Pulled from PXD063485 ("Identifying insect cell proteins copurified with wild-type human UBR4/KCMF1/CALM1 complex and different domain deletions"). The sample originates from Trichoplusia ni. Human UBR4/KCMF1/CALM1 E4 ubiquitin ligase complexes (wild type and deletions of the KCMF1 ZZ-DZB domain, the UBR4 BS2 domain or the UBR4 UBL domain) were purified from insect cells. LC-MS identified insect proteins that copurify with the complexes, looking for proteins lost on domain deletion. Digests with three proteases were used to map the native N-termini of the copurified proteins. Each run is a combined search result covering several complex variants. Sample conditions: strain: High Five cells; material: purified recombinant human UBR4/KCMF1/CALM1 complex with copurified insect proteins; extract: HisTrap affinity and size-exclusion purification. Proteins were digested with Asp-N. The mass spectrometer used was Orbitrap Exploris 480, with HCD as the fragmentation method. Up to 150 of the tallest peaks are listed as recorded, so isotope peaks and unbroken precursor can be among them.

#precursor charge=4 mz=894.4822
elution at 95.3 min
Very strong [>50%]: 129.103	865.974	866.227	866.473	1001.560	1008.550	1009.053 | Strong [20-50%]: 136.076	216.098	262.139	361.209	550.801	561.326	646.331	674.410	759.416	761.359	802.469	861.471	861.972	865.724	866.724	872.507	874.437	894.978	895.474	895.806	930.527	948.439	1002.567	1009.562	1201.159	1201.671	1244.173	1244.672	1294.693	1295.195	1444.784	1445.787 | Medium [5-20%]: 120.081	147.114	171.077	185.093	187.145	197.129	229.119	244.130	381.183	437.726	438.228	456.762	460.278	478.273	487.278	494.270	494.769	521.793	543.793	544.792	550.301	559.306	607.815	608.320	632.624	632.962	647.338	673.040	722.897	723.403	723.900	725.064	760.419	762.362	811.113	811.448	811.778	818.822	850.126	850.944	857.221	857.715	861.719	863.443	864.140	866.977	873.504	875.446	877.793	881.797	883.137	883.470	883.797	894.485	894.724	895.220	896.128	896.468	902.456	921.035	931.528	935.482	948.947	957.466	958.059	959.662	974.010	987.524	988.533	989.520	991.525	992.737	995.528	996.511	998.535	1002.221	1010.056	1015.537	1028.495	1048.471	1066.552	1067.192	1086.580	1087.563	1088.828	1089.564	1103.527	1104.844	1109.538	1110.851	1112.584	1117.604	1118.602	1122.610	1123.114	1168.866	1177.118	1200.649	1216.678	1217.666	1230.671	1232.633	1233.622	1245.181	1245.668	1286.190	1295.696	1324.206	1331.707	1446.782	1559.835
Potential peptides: {"DPRTGSFILTSGVIDPKTGKTDSSLAQQLTVVDK": "firm, 99%"}
PTMs: none | Calculated monoisotopic mass: 3573.8890 Da | Protein: Protein 4.1 homolog isoform X1 (LOC113494423, A0A7E5VJS5) | Organism: Trichoplusia ni
Marked peaks:
- y33++++ M+1, 865.974
- y33++++ M+2, 866.227
- y19++, 1008.550
- y19++ M+1, 1009.053
- y33++++ M+3, 866.473
- y9, 1001.560
- y1-H2O, 129.103
- y19++ M+2, 1009.562
- y8, 930.527
- b8, 874.437
- b14 M+1, 1445.787
- y33++++, 865.724
- y6, 674.410
- y24++ M+1, 1244.672
- b14, 1444.784
- y3, 361.209
- y2, 262.139
- y5, 561.326
- y7, 802.469
- y23++ M+1, 1201.159
- y24++, 1244.173
- b7, 761.359
- PRTGSF internal, 646.331
- y9 M+1, 1002.567
- y25++ M+1, 1295.195
- y25++, 1294.693
- precursor++++, 894.485
- b21++, 1086.580
- b9, 987.524
- y19++ M+3, 1010.056
- b8 M+1, 875.446
- Imm-F, 120.081
- y23++, 1200.649
- y24++ M+2, 1245.181
- y21++ M+1, 1123.114
- b8++, 437.726
- y8 M+1, 931.528
- y4, 460.278
- b14++, 722.897
- b12-H2O++, 607.815
- y21++, 1122.610
- b12-H2O++ M+1, 608.320
- b7 M+1, 762.362
- b9++, 494.270
- b14++ M+2, 723.900
- PRTGSF internal M+1, 647.338
- b14 M+2, 1446.782
- y25++ M+2, 1295.696
- y1, 147.114
- y2-H2O, 244.130
- b10++, 544.792
- y8-H2O++, 456.762
- b12, 1232.633
- b14++ M+1, 723.403
- y25-NH3++, 1286.190
- b8++ M+1, 438.228
- b13, 1331.707
- b7++, 381.183
- b9++ M+1, 494.769
- b9 M+1, 988.533
- a2, 185.093